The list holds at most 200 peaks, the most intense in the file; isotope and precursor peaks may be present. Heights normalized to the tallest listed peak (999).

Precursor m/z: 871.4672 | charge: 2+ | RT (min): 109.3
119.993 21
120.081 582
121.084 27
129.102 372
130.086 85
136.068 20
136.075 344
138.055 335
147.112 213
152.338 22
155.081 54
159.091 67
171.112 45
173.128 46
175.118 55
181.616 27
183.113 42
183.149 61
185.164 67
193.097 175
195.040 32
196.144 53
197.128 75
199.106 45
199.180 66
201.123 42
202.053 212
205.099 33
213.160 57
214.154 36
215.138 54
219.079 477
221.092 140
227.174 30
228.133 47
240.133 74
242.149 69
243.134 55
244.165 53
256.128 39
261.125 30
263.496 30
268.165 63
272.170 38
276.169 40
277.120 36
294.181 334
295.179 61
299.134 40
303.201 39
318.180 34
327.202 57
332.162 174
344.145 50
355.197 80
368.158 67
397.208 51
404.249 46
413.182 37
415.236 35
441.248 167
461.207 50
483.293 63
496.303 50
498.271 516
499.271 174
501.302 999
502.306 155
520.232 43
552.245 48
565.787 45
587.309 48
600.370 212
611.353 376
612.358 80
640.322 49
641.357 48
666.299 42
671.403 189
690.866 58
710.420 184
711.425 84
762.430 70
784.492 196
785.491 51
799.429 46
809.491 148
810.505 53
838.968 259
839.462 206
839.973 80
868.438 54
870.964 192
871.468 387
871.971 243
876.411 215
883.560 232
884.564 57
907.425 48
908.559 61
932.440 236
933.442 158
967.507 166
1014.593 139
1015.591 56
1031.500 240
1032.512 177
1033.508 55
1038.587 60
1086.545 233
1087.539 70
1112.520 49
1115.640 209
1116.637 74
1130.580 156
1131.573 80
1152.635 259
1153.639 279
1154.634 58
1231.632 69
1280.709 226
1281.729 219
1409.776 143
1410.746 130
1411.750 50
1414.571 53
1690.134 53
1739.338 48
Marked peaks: 501.30: y5, 120.08: Imm-F, 129.10: y1-H2O, 136.08: Imm-Y, 883.56: y9, 147.11: y1, 600.37: y6, 1115.64: y11, 784.49: y8, 671.40: y7, 193.10: a2, 502.31: y5 M+1, 221.09: b2, 1014.59: y10, 130.09: y1-NH3, 355.20: int VPTG, 1116.64: y11 M+1, 368.16: b3, 268.17: int AVP, 483.29: y5-H2O, 884.56: y9 M+1, 1015.59: y10 M+1, 785.49: y8 M+1, 404.25: y4, 256.13: int PTG, 303.20: y3, 415.24: int MVIA, 121.08: Imm-F M+1
Putative peptide: GYFSTATMVIAVPTGVK
Match confidence: 99%
Mods: none
Calculated monoisotopic mass: 1740.9120 Da
Error: +4.5 ppm
Share of listed intensity explained: 31%
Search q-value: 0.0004
Residues whose order the peaks leave open: G1-Y2, S4-A6, G15-V16
Likely co-fragmented peptide: AM(ox)IEKDEVVVIGFFK, 2+, precursor 870.96. Ions: 219.08: b2, 294.18: y2, 332.16: b3, 441.25: y3, 461.21: b4, 498.27: y4, 611.35: y5, 710.42: y6, 809.49: y7, 908.56: y8, 932.44: b8, 1031.50: b9

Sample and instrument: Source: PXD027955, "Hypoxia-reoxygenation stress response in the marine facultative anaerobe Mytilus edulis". Source species: Mytilus edulis. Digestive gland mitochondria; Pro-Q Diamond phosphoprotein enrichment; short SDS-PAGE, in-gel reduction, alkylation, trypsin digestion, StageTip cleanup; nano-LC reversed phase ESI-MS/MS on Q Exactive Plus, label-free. Experimental condition: material: digestive gland mitochondria; extract: phosphoprotein enrichment; treatment: normoxic control. Digested with trypsin.